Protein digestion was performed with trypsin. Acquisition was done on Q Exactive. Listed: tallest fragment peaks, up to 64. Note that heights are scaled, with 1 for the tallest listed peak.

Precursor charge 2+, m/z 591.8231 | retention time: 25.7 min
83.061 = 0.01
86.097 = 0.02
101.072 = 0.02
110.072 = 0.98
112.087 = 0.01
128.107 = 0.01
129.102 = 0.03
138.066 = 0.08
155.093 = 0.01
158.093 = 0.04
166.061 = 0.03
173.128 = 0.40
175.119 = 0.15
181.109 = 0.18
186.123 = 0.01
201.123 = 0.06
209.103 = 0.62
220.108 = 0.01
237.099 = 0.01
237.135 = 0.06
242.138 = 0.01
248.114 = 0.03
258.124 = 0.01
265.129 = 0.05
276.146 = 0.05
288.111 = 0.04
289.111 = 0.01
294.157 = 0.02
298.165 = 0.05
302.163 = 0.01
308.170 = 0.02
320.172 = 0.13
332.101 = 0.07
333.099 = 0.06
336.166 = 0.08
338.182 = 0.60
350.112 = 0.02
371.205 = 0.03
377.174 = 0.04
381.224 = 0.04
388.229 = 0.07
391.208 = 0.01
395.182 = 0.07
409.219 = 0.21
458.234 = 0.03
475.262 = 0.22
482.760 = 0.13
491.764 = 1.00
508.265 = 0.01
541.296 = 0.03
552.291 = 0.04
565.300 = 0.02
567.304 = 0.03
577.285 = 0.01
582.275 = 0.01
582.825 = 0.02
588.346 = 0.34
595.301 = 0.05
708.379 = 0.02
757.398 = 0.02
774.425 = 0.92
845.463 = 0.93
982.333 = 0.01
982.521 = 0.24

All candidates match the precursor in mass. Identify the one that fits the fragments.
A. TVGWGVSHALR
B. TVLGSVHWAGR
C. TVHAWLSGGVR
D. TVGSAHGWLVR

Choice C, TVHAWLSGGVR.

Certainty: 99%
Fragment assignments: imm L/I (86.097); imm H (110.072); imm R-17 (112.087); y_1-17 (158.093); a_2 (173.128); y_1 (175.119); internal-HA-28 (181.109); b_2 (201.123); internal-HA (209.103); internal-VH (237.135); internal-AW (258.124); internal-VHA (308.170); b_3-18 (320.172); b_3 (338.182); y_4-17 (371.205); a_4 (381.224); y_4 (388.229); b_4-18 (391.208); internal-HAW (395.182); b_4 (409.219); y_5-17 (458.234); y_5 (475.262); y_9-18^2 (482.760); y_9^2 (491.764); internal-HAWL (508.265); y_10^2 (541.296); a_5 (567.304); b_5-18 (577.285); y_6 (588.346); b_5 (595.301); b_6 (708.379); y_7-17 (757.398); y_7 (774.425); y_8 (845.463); y_9 (982.521)